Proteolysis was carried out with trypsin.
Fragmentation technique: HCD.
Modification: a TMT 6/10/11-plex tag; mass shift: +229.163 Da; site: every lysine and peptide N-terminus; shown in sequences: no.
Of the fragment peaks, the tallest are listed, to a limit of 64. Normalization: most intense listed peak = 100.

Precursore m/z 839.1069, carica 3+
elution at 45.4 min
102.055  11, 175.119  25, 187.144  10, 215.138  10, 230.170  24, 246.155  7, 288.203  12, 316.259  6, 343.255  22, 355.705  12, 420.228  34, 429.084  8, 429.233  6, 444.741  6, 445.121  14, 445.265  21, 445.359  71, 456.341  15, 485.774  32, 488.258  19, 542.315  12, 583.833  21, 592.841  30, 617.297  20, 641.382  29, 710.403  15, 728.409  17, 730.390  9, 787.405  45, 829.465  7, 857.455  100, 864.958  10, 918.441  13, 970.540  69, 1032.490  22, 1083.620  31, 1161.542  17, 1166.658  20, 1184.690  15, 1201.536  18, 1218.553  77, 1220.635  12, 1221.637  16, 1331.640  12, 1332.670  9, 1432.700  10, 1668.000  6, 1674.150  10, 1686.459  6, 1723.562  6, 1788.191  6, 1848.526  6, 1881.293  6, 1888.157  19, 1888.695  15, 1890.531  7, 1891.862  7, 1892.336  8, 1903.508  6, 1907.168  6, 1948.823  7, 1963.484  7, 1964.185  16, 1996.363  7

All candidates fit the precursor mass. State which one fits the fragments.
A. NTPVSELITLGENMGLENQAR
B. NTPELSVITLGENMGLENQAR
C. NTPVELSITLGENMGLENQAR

Final answer: A, NTPVSELITLGENMGLENQAR. Number of matched b and y ions: 20 for A, 17 for B and 18 for C.

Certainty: strong
Annotation: {"E immonium": 102.055, "y1": 175.119, "internal IT-CO": 187.144, "internal IT": 215.138, "cleaved tag": 230.170, "y2": 246.155, "internal VSEL": 429.233, "b2": 445.265, "y4": 488.258, "b3": 542.315, "y5": 617.297, "b4": 641.382, "b5-H2O": 710.403, "b5": 728.409, "y6": 730.390, "y7": 787.405, "a6": 829.465, "b6": 857.455, "y8": 918.441, "b7": 970.540, "y9": 1032.490, "b8": 1083.620, "y10": 1161.542, "b9-H2O": 1166.658, "b9": 1184.690, "y11-NH3": 1201.536, "y11": 1218.553, "y12": 1331.640, "y13": 1432.700}